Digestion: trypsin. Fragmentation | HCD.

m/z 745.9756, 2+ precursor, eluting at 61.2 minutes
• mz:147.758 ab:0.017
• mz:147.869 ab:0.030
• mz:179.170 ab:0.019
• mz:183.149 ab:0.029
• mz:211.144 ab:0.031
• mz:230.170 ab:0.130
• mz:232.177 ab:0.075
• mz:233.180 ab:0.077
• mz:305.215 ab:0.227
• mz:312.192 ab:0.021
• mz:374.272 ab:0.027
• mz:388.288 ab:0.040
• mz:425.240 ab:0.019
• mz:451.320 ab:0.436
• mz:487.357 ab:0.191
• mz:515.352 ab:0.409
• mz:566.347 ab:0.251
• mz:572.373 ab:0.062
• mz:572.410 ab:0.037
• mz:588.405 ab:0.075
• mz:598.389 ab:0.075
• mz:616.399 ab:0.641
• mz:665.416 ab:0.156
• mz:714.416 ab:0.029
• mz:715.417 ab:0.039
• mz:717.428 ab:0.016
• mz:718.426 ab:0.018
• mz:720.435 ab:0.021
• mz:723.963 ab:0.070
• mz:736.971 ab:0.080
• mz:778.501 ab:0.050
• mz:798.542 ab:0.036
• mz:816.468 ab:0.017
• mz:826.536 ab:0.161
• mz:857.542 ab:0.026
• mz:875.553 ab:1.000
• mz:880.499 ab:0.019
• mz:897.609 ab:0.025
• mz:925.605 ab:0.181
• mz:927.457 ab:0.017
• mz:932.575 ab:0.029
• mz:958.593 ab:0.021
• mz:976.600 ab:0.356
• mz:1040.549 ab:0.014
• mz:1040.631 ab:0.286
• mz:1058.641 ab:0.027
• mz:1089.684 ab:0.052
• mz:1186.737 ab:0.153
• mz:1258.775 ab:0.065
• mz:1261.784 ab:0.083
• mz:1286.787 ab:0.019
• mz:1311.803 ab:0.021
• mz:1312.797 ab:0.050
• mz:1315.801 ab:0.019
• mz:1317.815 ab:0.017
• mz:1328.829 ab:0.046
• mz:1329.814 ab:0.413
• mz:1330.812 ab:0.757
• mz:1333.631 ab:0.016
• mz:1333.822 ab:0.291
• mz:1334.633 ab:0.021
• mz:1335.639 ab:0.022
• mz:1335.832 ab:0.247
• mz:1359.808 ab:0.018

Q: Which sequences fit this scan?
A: [+304.2071]-PITPLVDK[+304.2071] (99%)

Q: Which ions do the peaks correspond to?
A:
451.320 y1
566.347 y2
665.416 y3
778.501 y4
875.553 y5
976.600 y6
1089.684 y7
515.352 b2
616.399 b3
826.536 b5
925.605 b6
1040.631 b7
857.542 y5-H2O
958.593 y6-H2O
598.389 b3-H2O
374.272 a1
487.357 a2
588.405 a3
798.542 a5
897.609 a6
736.971 precursor-H2O++
183.149 int(PL-CO)
211.144 int(PL)
312.192 int(ITP)
425.240 int(PLVD)
305.215 cleaved tag

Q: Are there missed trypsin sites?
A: Count: 0.

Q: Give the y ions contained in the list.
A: y1, y2, y3, y4, y5, y6 and y7.

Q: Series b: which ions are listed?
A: b2, b3, b5, b6 and b7.